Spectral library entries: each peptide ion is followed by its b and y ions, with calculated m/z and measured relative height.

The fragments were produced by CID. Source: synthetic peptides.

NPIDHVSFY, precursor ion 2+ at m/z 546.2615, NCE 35
BEGIN PEAKS
182.08, 0.32 y1;
325.19, 0.06 b3;
329.15, 0.48 y2;
382.19, 0.03 b7 2+;
416.18, 0.06 y3;
440.21, 0.06 b4;
455.72, 1.00 b8 2+;
489.24, 0.45 y8 2+;
515.25, 0.06 y4;
577.27, 0.06 b5;
676.34, 0.26 b6;
763.37, 0.45 b7;
767.34, 0.16 y6;
880.42, 0.13 y7;
910.44, 0.48 b8
END PEAKS

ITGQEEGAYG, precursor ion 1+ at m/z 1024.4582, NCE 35
BEGIN PEAKS
529.26, 0.03 b5;
625.25, 0.04 y6;
658.30, 0.10 b6;
715.33, 0.06 b7;
753.30, 0.02 y7;
786.36, 0.53 b8;
810.33, 0.07 y8;
911.37, 0.02 y9;
949.43, 1.00 b9
END PEAKS

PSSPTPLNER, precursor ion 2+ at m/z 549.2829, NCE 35
BEGIN PEAKS
175.12, 0.05 y1;
185.09, 0.10 b2;
272.12, 0.20 b3;
304.16, 0.02 y2;
365.20, 0.05 y6 2+;
413.72, 0.12 y7 2+;
418.20, 0.05 y3;
457.24, 0.55 y8 2+;
470.22, 0.10 b5;
531.29, 0.35 y4;
628.34, 0.43 y5;
729.39, 0.08 y6;
826.44, 1.00 y7;
913.47, 0.50 y8;
923.45, 0.05 b9;
1000.51, 0.15 y9
END PEAKS

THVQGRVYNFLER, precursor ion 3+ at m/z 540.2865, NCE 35
BEGIN PEAKS
175.12, 0.02 y1;
239.11, 0.20 b2;
338.18, 0.08 b3;
339.68, 0.01 y5 2+;
389.72, 0.02 b7 2+;
417.25, 0.01 y3;
466.24, 0.01 b4;
471.25, 0.02 b8 2+;
528.27, 0.05 b9 2+;
564.31, 0.02 y4;
577.31, 0.07 y9 2+;
601.81, 0.02 b10 2+;
641.34, 0.25 y10 2+;
658.35, 0.02 b11 2+;
678.36, 0.02 y5;
690.87, 1.00 y11 2+;
722.87, 0.05 b12 2+;
759.40, 0.02 y12 2+;
778.43, 0.02 b7;
841.42, 0.01 y6
END PEAKS

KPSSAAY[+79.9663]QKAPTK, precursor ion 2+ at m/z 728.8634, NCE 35
BEGIN PEAKS
226.15, 0.33 b2;
248.16, 0.07 y2;
313.19, 0.04 b3;
345.21, 0.56 y3;
400.22, 0.03 b4;
416.25, 0.29 y4;
471.26, 0.08 b5;
493.74, 0.02 y8 2+;
521.24, 0.03 b9 2+;
529.26, 0.06 y9 2+;
542.29, 0.07 b6;
544.35, 0.12 y5;
556.76, 0.04 b10 2+;
572.77, 0.08 y10 2+;
605.29, 0.01 b11 2+;
616.29, 0.59 y11 2+;
655.81, 0.37 b12 2+;
664.82, 1.00 y12 2+;
672.40, 0.09 y6;
785.32, 0.08 b7;
913.38, 0.11 b8;
915.43, 0.14 y7;
986.47, 0.21 y8;
1041.48, 0.17 b9;
1057.51, 0.10 y9;
1112.51, 0.32 b10;
1144.54, 0.25 y10;
1231.57, 0.50 y11;
1310.61, 0.02 b12;
1328.62, 0.05 y12
END PEAKS

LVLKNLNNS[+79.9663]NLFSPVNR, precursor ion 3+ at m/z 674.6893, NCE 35
BEGIN PEAKS
213.16, 0.05 b2;
243.15, 0.07 y4 2+;
286.66, 0.04 y5 2+;
289.16, 0.03 y2;
326.24, 0.04 b3;
341.24, 0.02 b6 2+;
360.20, 0.04 y6 2+;
388.23, 0.02 y3;
398.26, 0.01 b7 2+;
416.74, 0.01 y7 2+;
454.34, 0.02 b4;
455.28, 0.03 b8 2+;
473.76, 0.02 y8 2+;
485.28, 0.39 y4;
538.78, 0.06 b9 2+;
557.26, 0.03 y9 2+;
568.38, 0.05 b5;
572.32, 0.79 y5;
595.80, 0.09 b10 2+;
614.28, 0.05 y10 2+;
652.34, 1.00 b11 2+;
681.47, 0.06 b6;
719.38, 0.86 y6;
725.88, 0.16 b12 2+;
727.84, 0.04 y12 2+;
769.39, 0.08 b13 2+;
784.86, 0.05 y13 2+;
795.51, 0.05 b7;
832.47, 0.12 y7;
848.91, 0.05 y14 2+;
867.45, 0.04 b15 2+;
905.45, 0.39 y15 2+;
909.55, 0.03 b8;
924.47, 0.02 b16 2+;
946.51, 0.03 y8;
954.99, 0.03 y16 2+;
1190.59, 0.02 b10;
1303.68, 0.01 b11;
1450.75, 0.01 b12
END PEAKS

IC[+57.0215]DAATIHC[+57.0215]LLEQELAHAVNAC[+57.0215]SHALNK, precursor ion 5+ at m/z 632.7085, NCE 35
BEGIN PEAKS
274.12, 0.08 b2;
441.71, 0.08 b8 2+;
502.59, 0.04 y14 3+;
521.73, 0.02 b9 2+;
557.28, 0.04 y10 2+;
582.34, 0.06 y5;
588.29, 0.02 y16 3+;
592.80, 0.02 y11 2+;
661.33, 0.10 y12 2+;
669.37, 0.08 y6;
696.84, 0.06 y13 2+;
706.70, 0.04 y19 3+;
753.39, 0.08 y14 2+;
760.04, 0.08 y20 3+;
763.36, 1.00 b13 2+;
805.73, 0.08 y21 3+;
817.91, 0.04 y15 2+;
827.88, 0.02 b14 2+;
843.42, 0.04 y22 3+;
877.10, 0.04 y23 3+;
882.41, 0.04 b8;
900.44, 0.06 y8;
924.46, 0.06 y25 3+;
946.46, 0.04 y17 2+;
1003.00, 0.02 y18 2+
END PEAKS

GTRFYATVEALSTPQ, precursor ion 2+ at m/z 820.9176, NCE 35
BEGIN PEAKS
244.13, 0.25 y2;
345.18, 0.09 y3;
399.20, 0.02 b7 2+;
432.21, 0.08 y4;
462.25, 0.02 b4;
545.29, 0.06 y5;
548.77, 0.05 b10 2+;
605.32, 0.07 b11 2+;
616.33, 0.09 y6;
625.31, 0.11 b5;
648.83, 0.02 b12 2+;
696.35, 0.09 b6;
699.36, 0.04 b13 2+;
745.37, 0.15 y7;
747.88, 0.09 b14 2+;
792.41, 0.02 y14 2+;
797.39, 0.08 b7;
844.44, 0.02 y8;
896.46, 0.25 b8;
945.49, 0.03 y9;
1016.53, 0.03 y10;
1025.51, 0.15 b9;
1096.54, 0.18 b10;
1209.63, 0.58 b11;
1296.66, 0.23 b12;
1397.71, 1.00 b13
END PEAKS

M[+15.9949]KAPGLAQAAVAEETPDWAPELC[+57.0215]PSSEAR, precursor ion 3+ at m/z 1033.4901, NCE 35
BEGIN PEAKS
347.17, 0.02 b3;
375.20, 0.01 y3;
462.23, 0.02 y4;
478.26, 0.03 b10 2+;
527.79, 0.01 b11 2+;
549.26, 0.02 y5;
563.31, 0.01 b12 2+;
573.27, 0.18 y10 2+;
608.78, 0.06 y11 2+;
614.33, 0.04 b6;
627.83, 0.03 b13 2+;
646.32, 0.28 y6;
685.37, 0.03 b7;
692.35, 0.04 b14 2+;
701.82, 0.02 y12 2+;
742.87, 0.16 b15 2+;
806.35, 0.27 y7;
807.86, 0.25 y14 2+;
813.43, 0.05 b8;
848.91, 0.08 b17 2+;
858.39, 0.08 y15 2+;
884.47, 0.04 b9;
919.43, 0.12 y8;
922.91, 0.02 y16 2+;
941.95, 0.22 b18 2+;
955.50, 0.08 b10;
977.47, 0.64 b19 2+;
987.43, 0.06 y17 2+;
1022.95, 0.02 y18 2+;
1026.00, 0.01 b20 2+;
1048.47, 0.03 y9;
1054.57, 0.05 b11;
1072.48, 0.03 y19 2+;
1090.52, 0.08 b21 2+;
1108.00, 0.01 y20 2+;
1125.61, 0.06 b12;
1143.52, 0.02 y21 2+;
1145.53, 1.00 y10;
1147.06, 0.33 b22 2+;
1207.55, 0.02 y22 2+;
1216.56, 0.23 y11;
1227.08, 0.16 b23 2+;
1243.07, 0.02 y23 2+;
1254.65, 0.02 b13;
1275.60, 0.02 b24 2+;
1299.61, 0.01 y24 2+;
1319.12, 0.02 b25 2+;
1328.12, 0.02 y25 2+;
1362.64, 0.03 b26 2+;
1376.65, 0.09 y26 2+;
1383.69, 0.04 b14;
1402.64, 0.07 y12;
1412.17, 0.02 y27 2+;
1427.16, 0.03 b27 2+;
1462.68, 0.04 b28 2+;
1484.74, 0.16 b15;
1614.72, 0.18 y14;
1696.82, 0.02 b17;
1715.77, 0.03 y15;
1844.81, 0.01 y16;
1882.90, 0.01 b18;
1953.94, 0.04 b19
END PEAKS

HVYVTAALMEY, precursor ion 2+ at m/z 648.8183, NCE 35
BEGIN PEAKS
311.12, 0.09 y2;
371.70, 0.02 b7 2+;
428.24, 0.17 b8 2+;
442.16, 0.21 y3;
493.76, 0.45 b9 2+;
499.27, 0.10 b4;
555.25, 0.16 y4;
558.28, 1.00 b10 2+;
600.31, 0.02 b5;
626.29, 0.23 y5;
671.35, 0.07 b6;
697.32, 0.02 y6;
742.39, 0.22 b7;
798.37, 0.08 y7;
855.47, 0.50 b8;
986.51, 0.33 b9;
1115.56, 0.16 b10
END PEAKS

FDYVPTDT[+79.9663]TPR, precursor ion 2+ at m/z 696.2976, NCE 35
BEGIN PEAKS
263.10, 0.03 b2;
373.22, 0.02 y3;
426.17, 0.34 b3;
434.18, 0.05 y7 2+;
483.72, 0.01 y8 2+;
525.23, 0.30 b4;
554.23, 0.02 y4;
565.25, 0.05 y9 2+;
622.29, 0.02 b5;
669.26, 0.06 y5;
770.31, 0.02 y6;
838.36, 0.02 b7;
867.36, 1.00 y7;
966.43, 0.06 y8;
1129.49, 0.01 y9
END PEAKS

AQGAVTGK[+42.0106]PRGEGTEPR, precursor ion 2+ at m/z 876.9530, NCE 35
BEGIN PEAKS
272.17, 0.33 y2;
528.28, 0.01 b6;
559.28, 0.24 y5;
584.81, 0.01 y10 2+;
585.30, 0.02 b7;
613.32, 0.02 y11 2+;
663.84, 0.03 y12 2+;
688.33, 0.05 y6;
713.38, 0.02 y13 2+;
745.35, 0.11 y7;
748.89, 0.02 y14 2+;
755.40, 0.03 b8;
777.41, 0.06 y15 2+;
841.43, 0.04 y16 2+;
998.50, 0.04 y9;
1008.56, 0.08 b10;
1065.58, 0.02 b11;
1194.62, 0.31 b12;
1225.63, 0.02 y11;
1251.64, 0.02 b13;
1326.68, 0.01 y12;
1352.69, 0.04 b14;
1481.73, 1.00 b15;
1578.79, 0.01 b16
END PEAKS

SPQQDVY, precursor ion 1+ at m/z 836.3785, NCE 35
BEGIN PEAKS
313.15, 0.02 b3;
441.21, 0.10 b4;
524.24, 0.04 y4;
556.24, 0.26 b5;
652.29, 0.05 y5;
655.30, 1.00 b6;
749.35, 0.03 y6
END PEAKS

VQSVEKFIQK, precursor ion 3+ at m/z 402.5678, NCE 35
BEGIN PEAKS
147.11, 0.02 y1;
228.13, 0.15 b2;
268.17, 0.03 y4 2+;
332.21, 0.02 y5 2+;
388.26, 0.06 y3;
396.73, 0.39 y6 2+;
446.27, 0.03 y7 2+;
489.78, 1.00 y8 2+;
535.32, 0.04 y4;
543.28, 0.01 b5;
553.81, 0.43 y9 2+
END PEAKS